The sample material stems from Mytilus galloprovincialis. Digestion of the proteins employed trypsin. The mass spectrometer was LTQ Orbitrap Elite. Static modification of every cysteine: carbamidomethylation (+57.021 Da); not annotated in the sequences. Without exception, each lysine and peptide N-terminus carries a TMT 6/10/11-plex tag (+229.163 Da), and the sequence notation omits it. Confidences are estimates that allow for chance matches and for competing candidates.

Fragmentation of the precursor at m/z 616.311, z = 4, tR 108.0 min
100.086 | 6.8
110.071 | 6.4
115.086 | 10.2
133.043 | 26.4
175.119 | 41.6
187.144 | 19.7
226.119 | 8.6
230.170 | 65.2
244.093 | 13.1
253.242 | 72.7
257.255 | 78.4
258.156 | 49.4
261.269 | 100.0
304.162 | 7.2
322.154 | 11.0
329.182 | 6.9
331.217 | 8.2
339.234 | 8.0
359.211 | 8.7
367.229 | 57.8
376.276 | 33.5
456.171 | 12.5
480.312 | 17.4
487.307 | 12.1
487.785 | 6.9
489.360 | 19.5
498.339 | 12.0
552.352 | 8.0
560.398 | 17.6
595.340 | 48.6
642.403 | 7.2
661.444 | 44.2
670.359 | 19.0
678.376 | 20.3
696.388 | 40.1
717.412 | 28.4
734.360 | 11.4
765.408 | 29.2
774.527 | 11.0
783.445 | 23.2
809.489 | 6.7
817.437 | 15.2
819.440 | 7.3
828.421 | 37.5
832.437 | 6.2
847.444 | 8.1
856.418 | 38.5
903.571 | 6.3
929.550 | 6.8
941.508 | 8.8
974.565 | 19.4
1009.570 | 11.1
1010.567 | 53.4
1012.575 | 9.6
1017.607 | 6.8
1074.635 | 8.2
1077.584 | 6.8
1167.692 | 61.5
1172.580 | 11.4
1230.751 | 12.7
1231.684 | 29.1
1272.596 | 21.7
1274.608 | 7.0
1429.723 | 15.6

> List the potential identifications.
HIDTCLPQDDPFKDM[Oxidation]R, secure, 99%

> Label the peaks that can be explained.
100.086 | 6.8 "?"
110.071 | 6.4 "imm(H)"
115.086 | 10.2 "?"
133.043 | 26.4 "imm(C(cam))"
175.119 | 41.6 "y1"
187.144 | 19.7 "?"
226.119 | 8.6 "?"
230.170 | 65.2 "tag ion"
244.093 | 13.1 "?"
253.242 | 72.7 "?"
257.255 | 78.4 "?"
258.156 | 49.4 "y2-64"
261.269 | 100.0 "?"
304.162 | 7.2 "?"
322.154 | 11.0 "y2"
329.182 | 6.9 "?"
331.217 | 8.2 "?"
339.234 | 8.0 "a1"
359.211 | 8.7 "?"
367.229 | 57.8 "b1"
376.276 | 33.5 "?"
456.171 | 12.5 "int. PQDD"
480.312 | 17.4 "b2"
487.307 | 12.1 "?"
487.785 | 6.9 "?"
489.360 | 19.5 "?"
498.339 | 12.0 "?"
552.352 | 8.0 "?"
560.398 | 17.6 "?"
595.340 | 48.6 "b3"
642.403 | 7.2 "?"
661.444 | 44.2 "?"
670.359 | 19.0 "?"
678.376 | 20.3 "b4-18"
696.388 | 40.1 "b4"
717.412 | 28.4 "int. DPFK"
734.360 | 11.4 "?"
765.408 | 29.2 "?"
774.527 | 11.0 "?"
783.445 | 23.2 "?"
809.489 | 6.7 "?"
817.437 | 15.2 "?"
819.440 | 7.3 "?"
828.421 | 37.5 "a5"
832.437 | 6.2 "?"
847.444 | 8.1 "?"
856.418 | 38.5 "b5"
903.571 | 6.3 "?"
929.550 | 6.8 "?"
941.508 | 8.8 "y5"
974.565 | 19.4 "y6-64"
1009.570 | 11.1 "?"
1010.567 | 53.4 "?"
1012.575 | 9.6 "?"
1017.607 | 6.8 "?"
1074.635 | 8.2 "?"
1077.584 | 6.8 "?"
1167.692 | 61.5 "?"
1172.580 | 11.4 "?"
1230.751 | 12.7 "?"
1231.684 | 29.1 "?"
1272.596 | 21.7 "?"
1274.608 | 7.0 "?"
1429.723 | 15.6 "y10-64"

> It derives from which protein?
Arachidonate 5-lipoxygenase (MGAL_10B062342, A0A8B6CA31), residues 115 to 130.

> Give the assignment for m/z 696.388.
m/z 696.388 is labelled b4, which refers to the first 4 residues (HIDT), charge 1+.

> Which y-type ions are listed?
y1, y2 and y5.